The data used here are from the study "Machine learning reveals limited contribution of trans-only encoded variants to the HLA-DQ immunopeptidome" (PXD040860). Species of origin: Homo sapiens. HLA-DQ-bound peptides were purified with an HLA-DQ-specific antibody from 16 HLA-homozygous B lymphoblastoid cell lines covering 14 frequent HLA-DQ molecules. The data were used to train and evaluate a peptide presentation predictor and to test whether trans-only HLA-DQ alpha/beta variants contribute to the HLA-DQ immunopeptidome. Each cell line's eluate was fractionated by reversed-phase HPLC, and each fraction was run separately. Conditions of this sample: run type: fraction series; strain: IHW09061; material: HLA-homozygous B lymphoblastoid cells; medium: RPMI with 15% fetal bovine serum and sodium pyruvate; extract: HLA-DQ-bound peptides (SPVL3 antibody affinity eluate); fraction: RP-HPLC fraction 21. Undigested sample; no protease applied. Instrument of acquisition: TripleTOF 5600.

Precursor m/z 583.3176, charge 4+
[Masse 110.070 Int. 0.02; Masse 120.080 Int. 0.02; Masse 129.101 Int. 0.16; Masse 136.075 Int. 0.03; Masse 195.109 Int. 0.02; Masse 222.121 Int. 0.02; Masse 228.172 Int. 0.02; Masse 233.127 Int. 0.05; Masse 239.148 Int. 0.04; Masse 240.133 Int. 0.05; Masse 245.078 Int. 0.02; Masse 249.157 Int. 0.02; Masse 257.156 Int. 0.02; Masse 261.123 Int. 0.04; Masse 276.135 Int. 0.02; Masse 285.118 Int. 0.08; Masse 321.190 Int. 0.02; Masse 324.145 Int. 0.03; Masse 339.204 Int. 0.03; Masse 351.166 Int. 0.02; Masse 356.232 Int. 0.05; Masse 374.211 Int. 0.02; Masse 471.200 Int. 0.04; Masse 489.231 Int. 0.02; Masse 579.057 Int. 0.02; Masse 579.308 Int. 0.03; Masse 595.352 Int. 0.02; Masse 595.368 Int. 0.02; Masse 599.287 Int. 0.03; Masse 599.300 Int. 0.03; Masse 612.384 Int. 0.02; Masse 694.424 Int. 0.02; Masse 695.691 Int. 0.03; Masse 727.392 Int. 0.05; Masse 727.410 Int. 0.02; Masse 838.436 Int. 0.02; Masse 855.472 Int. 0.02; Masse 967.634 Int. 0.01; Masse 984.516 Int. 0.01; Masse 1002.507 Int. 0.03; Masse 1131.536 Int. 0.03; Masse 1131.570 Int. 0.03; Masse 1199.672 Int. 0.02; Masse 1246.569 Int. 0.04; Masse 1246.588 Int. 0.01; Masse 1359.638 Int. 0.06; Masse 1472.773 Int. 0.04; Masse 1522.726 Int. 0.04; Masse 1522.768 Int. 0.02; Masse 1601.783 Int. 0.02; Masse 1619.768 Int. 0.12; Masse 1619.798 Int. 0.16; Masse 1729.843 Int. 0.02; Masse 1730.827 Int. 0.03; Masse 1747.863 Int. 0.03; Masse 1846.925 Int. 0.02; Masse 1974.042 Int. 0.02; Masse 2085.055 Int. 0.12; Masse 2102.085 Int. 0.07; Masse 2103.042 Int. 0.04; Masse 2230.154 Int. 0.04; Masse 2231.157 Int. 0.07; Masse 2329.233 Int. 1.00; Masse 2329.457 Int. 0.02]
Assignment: VKQKVQPYLDEFQKKWHE (confidence 99%)
Modifications: none | Monoisotopic mass: 2329.2219 Da | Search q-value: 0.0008 | Protein match: Apolipoprotein A-I (APOA1, P15497) | Protein's organism: Bos taurus | Measured neutral mass: 2329.241 Da
Matched peaks: 110.070 immonium H, 120.080 immonium F, 136.075 immonium Y, 228.172 b2, 285.118 y2, 339.204 b3-NH3, 356.232 b3, 374.211 internal PYL, 471.200 y3, 489.231 internal PYLD, 579.057 p-NH3++++, 579.308 p-NH3++++ isotope, 599.300 y4, 694.424 b6-NH3, 727.392 y5, 838.436 y6-NH3, 855.472 y6, 984.516 y7-H2O, 1002.507 y7, 1131.570 y8, 1199.672 b10, 1246.588 y9, 1359.638 y10, 1522.726 y11, 1601.783 y12-H2O, 1619.798 y12, 1729.843 y13-H2O, 1730.827 y13-NH3, 1747.863 y13, 1846.925 y14, 2085.055 y16-H2O, 2103.042 y16, 2231.157 y17